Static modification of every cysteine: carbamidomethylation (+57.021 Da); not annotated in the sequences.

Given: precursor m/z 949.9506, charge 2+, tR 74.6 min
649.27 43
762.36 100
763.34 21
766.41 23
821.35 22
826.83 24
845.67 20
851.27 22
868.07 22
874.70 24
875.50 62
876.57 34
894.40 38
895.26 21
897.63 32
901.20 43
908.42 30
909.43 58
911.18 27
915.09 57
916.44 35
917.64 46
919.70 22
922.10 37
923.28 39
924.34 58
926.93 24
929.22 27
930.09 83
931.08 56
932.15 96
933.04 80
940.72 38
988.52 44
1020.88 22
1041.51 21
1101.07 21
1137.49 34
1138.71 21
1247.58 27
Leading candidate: FGFANDCVLILTDEER
ID confidence: probable, 90%
Also possible: none
PTMs: only the fixed ones; Formula: C83H127N21O28S; Calculated monoisotopic mass: 1897.8880 Da; Error: -0.7 ppm; Backbone bonds with an ion: 5 of 15; Measured neutral mass: 1897.887 Da; Order not fixed by the main ion series: F1-D6, C7-V8, T12-R16
Fragment matches: y5 = 649.27, y6 = 762.36, y6 isotope = 763.34, y7 = 875.50, y7 isotope = 876.57, precursor-H2O++ = 940.72, y8 = 988.52, b10 = 1137.49, y10 = 1247.58

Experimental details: The proteins underwent trypsin digestion. Frag. method: CID. Expect fragment mass errors of up to 0.5 m/z.